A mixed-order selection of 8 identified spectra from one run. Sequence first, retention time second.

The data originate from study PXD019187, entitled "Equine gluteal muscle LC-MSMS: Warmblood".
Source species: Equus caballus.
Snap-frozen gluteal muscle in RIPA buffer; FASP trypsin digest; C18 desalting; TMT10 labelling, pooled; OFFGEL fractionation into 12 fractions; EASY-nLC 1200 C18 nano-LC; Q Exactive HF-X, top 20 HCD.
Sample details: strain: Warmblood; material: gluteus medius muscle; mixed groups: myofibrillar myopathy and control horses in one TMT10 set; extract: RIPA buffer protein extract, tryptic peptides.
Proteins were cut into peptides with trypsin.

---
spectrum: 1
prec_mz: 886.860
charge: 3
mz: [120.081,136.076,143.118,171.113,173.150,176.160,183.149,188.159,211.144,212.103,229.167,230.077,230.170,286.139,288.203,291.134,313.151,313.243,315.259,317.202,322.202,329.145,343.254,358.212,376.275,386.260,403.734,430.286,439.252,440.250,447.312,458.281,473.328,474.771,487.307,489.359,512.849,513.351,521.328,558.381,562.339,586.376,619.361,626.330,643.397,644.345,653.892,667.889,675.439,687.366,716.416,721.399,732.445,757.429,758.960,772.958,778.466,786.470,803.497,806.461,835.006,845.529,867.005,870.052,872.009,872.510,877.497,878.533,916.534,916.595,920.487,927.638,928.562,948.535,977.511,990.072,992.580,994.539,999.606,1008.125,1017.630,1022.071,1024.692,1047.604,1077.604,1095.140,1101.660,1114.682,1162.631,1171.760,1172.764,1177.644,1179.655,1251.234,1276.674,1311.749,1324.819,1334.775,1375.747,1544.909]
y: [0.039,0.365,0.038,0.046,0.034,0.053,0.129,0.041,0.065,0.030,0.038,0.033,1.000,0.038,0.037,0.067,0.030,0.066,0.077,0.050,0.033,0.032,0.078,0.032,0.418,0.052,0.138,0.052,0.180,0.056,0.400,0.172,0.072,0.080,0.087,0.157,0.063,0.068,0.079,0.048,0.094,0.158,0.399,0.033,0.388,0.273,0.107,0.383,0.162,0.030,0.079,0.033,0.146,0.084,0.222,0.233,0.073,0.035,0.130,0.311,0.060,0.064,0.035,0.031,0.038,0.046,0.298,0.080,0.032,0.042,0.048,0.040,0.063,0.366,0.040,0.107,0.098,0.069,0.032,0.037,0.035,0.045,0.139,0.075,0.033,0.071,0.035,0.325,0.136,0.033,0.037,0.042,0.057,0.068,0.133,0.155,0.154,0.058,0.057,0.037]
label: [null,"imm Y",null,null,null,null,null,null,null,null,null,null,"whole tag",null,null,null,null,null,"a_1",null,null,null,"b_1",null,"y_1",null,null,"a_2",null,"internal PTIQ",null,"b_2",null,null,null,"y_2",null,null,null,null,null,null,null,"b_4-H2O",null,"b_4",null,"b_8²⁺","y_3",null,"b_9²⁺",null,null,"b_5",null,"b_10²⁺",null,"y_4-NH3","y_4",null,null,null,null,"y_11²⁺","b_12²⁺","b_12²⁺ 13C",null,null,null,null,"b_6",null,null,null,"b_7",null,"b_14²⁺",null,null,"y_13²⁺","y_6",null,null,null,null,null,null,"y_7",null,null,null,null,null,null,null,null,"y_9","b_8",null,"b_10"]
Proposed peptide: (+229.16)-IDADIYGK(+229.16)PIPTIQWIK(+229.16)
How sure: high, 99%
RT (min): 85.5

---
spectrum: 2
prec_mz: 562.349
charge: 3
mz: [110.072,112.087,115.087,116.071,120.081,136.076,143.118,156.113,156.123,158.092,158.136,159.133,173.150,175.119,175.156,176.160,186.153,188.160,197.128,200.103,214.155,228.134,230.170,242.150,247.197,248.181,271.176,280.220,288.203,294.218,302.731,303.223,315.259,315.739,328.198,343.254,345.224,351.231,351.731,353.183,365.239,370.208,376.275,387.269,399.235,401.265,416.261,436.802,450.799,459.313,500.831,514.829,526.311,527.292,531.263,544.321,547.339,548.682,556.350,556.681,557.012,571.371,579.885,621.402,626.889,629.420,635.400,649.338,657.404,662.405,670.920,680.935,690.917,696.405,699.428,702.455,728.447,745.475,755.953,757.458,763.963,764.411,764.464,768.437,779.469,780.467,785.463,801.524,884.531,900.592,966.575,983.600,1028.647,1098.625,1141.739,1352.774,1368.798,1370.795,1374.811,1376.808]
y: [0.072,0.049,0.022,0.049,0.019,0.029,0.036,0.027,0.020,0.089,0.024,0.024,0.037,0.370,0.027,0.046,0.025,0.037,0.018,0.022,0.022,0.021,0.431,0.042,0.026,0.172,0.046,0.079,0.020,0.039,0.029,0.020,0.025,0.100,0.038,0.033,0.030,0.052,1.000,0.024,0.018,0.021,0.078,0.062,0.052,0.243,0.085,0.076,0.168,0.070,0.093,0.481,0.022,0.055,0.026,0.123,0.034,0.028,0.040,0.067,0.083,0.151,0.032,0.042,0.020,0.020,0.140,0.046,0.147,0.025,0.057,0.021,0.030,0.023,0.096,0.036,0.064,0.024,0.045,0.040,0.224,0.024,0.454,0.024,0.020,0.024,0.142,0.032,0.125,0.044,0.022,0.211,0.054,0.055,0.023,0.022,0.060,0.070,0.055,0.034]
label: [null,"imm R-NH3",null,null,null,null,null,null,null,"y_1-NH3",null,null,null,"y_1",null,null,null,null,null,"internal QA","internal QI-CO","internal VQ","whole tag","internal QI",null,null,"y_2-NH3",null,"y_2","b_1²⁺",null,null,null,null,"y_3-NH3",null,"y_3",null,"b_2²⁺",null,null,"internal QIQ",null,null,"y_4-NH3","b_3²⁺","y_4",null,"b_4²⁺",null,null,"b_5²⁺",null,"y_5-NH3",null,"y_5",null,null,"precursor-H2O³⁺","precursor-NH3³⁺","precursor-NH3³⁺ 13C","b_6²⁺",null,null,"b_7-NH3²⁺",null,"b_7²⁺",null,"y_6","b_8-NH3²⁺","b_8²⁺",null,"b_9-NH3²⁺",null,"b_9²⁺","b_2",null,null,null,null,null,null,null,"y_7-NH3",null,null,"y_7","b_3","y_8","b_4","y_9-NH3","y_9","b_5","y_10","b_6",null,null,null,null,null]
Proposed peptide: (+229.16)-K(+229.16)DVVQIQAGLR
How sure: high, 99%
RT (min): 52.5

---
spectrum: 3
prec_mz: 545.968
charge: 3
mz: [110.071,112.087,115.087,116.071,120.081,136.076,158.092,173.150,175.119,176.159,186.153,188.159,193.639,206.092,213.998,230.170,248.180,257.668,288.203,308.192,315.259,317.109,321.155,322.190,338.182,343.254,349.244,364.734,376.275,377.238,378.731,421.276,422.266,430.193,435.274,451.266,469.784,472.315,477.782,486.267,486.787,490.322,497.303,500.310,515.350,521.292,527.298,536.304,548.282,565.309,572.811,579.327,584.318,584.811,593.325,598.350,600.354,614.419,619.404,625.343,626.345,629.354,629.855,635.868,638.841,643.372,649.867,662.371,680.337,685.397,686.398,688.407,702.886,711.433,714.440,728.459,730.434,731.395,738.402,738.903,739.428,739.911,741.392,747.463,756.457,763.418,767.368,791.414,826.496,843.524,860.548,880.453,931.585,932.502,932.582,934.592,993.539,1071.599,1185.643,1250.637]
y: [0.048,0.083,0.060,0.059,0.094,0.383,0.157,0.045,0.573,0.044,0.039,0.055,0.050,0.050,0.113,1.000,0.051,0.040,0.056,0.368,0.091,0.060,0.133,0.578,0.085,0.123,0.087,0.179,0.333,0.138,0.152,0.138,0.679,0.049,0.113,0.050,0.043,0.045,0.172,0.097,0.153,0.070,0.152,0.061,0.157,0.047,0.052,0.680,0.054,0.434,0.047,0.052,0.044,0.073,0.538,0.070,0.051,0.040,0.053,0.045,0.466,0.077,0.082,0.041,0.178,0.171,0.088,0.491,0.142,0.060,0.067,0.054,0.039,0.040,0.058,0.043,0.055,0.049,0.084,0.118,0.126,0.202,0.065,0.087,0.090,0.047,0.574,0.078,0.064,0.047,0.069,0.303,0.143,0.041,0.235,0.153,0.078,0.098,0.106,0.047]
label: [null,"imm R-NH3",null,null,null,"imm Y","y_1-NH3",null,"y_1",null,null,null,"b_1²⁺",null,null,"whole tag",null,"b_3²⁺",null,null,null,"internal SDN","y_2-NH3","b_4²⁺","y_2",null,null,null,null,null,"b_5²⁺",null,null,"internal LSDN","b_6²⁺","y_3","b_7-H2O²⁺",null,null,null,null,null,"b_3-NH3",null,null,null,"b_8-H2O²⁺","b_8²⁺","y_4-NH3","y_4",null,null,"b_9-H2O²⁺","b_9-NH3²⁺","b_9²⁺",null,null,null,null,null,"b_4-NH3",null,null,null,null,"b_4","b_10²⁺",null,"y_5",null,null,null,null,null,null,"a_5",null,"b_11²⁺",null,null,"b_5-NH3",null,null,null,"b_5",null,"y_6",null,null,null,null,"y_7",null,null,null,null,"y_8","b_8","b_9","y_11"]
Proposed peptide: (+229.16)-RAGEILSDNLYR
How sure: high, 99%
RT (min): 52.2

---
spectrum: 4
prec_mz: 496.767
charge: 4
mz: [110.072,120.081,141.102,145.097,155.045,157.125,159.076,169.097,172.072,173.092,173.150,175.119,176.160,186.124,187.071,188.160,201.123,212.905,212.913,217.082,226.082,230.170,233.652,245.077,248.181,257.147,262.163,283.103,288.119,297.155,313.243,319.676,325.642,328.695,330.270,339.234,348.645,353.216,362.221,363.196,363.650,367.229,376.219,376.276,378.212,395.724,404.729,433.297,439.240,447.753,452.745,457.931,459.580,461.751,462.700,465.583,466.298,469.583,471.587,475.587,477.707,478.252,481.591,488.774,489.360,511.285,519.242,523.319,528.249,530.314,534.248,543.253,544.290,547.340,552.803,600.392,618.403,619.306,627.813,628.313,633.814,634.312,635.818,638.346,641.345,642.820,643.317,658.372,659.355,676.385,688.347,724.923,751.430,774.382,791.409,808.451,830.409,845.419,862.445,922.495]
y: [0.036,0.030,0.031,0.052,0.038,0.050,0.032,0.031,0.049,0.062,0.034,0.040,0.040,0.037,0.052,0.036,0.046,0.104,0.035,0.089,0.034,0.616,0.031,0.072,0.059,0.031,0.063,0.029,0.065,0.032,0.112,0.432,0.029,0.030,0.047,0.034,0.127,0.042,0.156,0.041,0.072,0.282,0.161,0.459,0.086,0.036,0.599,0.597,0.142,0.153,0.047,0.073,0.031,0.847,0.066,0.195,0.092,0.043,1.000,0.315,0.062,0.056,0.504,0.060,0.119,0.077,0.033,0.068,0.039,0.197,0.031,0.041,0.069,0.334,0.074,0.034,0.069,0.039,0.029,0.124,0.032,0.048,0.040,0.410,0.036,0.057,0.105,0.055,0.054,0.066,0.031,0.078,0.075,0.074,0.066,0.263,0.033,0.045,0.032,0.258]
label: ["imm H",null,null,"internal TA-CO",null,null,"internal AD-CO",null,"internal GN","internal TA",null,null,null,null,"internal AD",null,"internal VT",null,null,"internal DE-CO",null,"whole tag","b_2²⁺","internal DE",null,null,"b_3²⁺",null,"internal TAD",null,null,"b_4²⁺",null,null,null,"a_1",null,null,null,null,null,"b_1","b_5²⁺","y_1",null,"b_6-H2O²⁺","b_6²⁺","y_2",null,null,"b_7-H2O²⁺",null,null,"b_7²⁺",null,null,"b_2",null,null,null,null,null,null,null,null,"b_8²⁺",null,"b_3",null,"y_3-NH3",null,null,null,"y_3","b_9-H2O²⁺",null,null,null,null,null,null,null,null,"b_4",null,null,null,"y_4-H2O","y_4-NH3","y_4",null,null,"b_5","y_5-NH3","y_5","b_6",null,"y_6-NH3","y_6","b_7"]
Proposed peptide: (+229.16)-HVGDLGNVTADENGK(+229.16)
How sure: high, 99%
RT (min): 47.6

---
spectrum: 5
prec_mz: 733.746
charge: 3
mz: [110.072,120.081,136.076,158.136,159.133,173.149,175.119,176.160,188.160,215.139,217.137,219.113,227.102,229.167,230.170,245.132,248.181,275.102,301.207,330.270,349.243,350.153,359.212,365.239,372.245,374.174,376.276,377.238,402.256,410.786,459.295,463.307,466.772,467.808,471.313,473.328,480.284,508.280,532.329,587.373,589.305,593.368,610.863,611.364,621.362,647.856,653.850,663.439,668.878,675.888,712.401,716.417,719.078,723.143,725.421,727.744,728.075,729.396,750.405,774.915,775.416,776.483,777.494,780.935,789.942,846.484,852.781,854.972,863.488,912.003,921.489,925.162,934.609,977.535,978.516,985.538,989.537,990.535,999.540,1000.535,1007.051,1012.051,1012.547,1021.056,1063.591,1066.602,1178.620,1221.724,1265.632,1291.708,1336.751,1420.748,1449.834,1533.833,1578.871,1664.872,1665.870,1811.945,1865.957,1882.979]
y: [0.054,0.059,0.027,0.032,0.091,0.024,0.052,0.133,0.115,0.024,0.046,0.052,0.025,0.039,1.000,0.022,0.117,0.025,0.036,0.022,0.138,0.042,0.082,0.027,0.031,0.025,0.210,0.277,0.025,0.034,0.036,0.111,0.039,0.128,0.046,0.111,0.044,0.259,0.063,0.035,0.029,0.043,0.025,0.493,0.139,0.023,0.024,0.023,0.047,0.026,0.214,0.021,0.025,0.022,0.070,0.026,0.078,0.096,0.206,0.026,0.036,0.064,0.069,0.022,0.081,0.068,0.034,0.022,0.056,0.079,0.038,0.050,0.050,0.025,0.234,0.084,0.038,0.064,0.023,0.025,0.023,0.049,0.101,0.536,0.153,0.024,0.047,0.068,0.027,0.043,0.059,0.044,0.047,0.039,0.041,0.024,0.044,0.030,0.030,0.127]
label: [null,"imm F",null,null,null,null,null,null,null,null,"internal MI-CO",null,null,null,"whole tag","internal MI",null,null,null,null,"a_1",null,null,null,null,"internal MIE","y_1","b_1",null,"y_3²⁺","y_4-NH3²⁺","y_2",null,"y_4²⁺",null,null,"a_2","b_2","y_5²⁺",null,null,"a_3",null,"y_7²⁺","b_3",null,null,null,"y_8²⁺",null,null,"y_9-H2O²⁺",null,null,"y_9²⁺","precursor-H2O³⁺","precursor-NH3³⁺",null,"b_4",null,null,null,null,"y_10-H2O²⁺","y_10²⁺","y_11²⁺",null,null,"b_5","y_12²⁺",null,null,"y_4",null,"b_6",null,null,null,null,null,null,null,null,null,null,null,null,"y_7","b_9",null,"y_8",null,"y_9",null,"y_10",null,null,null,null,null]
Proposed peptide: (+229.16)-FMIELDGTENK(+229.16)SK(+229.16)
How sure: high, 99%
RT (min): 69.0

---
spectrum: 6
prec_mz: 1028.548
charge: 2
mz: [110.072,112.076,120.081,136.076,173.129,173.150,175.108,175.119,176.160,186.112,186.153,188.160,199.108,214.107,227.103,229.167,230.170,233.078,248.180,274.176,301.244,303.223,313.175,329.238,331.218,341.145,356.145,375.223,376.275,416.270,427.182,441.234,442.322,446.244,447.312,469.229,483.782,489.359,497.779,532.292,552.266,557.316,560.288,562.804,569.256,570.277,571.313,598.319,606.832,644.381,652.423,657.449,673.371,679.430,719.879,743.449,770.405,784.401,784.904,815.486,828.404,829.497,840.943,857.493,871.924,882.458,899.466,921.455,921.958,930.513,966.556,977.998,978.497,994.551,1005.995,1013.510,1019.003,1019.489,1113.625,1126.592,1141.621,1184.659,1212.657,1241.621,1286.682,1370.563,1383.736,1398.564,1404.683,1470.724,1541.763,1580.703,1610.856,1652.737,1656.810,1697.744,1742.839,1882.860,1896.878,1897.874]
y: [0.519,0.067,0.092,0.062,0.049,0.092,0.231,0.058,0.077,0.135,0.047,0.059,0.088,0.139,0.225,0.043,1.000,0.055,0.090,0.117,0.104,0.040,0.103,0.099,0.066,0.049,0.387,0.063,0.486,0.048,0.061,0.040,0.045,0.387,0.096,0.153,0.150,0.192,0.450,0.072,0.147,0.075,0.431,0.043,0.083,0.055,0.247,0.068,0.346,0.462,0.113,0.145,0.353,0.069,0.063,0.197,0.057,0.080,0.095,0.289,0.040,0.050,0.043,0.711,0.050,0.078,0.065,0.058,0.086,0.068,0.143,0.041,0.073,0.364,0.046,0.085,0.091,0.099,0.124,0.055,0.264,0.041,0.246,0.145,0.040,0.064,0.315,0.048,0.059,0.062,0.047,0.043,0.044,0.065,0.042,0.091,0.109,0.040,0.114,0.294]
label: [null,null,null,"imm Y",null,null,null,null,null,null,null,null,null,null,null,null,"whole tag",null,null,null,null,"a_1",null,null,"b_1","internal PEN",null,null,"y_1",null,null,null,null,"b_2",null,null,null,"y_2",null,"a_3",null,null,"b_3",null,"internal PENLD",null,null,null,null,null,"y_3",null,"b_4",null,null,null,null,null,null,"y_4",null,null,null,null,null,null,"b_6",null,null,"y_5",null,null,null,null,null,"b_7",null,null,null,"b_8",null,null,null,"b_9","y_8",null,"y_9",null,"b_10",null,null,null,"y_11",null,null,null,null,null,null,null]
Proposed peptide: (+229.16)-TDNLPENLDYYLK(+229.16)
How sure: high, 99%
RT (min): 81.7

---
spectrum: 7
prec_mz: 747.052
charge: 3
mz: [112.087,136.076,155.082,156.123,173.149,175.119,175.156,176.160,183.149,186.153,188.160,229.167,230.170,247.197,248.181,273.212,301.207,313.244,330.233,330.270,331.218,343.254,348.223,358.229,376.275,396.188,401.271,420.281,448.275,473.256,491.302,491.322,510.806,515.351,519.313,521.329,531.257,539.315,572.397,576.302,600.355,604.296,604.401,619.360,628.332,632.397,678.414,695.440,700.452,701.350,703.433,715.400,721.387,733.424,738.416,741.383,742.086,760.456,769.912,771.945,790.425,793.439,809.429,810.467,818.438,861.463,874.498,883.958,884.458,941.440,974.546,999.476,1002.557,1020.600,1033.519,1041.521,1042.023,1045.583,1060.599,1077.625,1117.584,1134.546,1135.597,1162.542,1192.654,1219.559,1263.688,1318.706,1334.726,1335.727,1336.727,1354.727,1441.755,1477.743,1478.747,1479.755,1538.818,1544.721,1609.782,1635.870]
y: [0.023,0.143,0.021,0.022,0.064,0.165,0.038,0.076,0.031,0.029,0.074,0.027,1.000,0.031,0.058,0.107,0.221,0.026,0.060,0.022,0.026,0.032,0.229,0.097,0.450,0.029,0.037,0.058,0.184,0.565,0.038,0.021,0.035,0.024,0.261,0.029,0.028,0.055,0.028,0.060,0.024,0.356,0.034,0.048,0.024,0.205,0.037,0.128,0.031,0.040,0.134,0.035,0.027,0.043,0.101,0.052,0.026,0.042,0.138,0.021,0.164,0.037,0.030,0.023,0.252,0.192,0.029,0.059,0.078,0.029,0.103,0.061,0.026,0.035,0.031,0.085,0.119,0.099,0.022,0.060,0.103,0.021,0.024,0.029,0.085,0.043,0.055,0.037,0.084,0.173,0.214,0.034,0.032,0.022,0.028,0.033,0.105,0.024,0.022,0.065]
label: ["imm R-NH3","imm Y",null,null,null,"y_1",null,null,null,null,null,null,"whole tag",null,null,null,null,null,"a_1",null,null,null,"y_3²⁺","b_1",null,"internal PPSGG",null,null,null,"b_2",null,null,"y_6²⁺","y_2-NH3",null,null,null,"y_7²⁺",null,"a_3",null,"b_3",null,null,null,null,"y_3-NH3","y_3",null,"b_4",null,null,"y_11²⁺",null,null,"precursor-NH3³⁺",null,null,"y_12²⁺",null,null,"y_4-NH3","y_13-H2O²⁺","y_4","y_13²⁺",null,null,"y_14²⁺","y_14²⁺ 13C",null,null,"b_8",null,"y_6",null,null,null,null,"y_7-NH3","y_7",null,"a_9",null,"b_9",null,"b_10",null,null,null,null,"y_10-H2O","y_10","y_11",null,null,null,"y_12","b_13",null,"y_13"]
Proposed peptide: (+229.16)-QDMPPSGGYGPIDYK(+229.16)R
How sure: high, 99%
RT (min): 54.9

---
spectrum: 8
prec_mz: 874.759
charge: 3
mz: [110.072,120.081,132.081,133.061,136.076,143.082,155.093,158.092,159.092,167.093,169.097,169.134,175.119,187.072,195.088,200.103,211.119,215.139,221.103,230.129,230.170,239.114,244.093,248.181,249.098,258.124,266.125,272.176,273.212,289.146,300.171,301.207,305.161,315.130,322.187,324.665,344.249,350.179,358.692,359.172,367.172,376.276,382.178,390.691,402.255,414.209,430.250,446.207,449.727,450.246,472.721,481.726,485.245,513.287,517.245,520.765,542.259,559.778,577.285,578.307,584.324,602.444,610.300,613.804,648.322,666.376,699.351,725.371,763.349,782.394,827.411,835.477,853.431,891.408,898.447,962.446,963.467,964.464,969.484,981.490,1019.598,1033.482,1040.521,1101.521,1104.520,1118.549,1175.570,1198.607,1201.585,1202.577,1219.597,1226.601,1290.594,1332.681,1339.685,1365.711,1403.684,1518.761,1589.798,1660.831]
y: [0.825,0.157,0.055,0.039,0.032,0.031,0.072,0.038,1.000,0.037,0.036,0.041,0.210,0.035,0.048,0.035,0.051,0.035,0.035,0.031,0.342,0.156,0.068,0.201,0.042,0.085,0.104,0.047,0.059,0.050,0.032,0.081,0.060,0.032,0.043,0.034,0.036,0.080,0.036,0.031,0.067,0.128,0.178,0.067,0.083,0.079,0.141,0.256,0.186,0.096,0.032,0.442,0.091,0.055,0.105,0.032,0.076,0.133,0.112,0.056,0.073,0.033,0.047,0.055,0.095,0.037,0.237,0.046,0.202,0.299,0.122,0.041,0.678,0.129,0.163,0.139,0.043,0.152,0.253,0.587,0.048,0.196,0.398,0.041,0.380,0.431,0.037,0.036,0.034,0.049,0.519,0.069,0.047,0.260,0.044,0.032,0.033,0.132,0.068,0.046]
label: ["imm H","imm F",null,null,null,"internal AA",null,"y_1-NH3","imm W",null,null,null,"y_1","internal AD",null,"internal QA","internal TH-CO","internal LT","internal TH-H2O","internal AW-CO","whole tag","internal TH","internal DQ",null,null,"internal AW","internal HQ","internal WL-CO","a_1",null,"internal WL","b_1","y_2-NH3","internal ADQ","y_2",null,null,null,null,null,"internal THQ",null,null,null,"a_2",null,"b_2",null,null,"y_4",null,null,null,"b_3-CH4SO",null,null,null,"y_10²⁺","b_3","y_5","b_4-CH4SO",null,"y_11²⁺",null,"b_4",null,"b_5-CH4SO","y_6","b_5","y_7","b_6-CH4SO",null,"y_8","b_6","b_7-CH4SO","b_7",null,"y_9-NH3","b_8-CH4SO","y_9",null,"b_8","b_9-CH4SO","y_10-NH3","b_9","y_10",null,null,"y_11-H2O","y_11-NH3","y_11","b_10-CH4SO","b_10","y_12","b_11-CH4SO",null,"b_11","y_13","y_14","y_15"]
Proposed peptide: (+229.16)-AEM(+15.99)ADQAAAWLTHQAGFQGAFR
How sure: high, 99%
RT (min): 80.1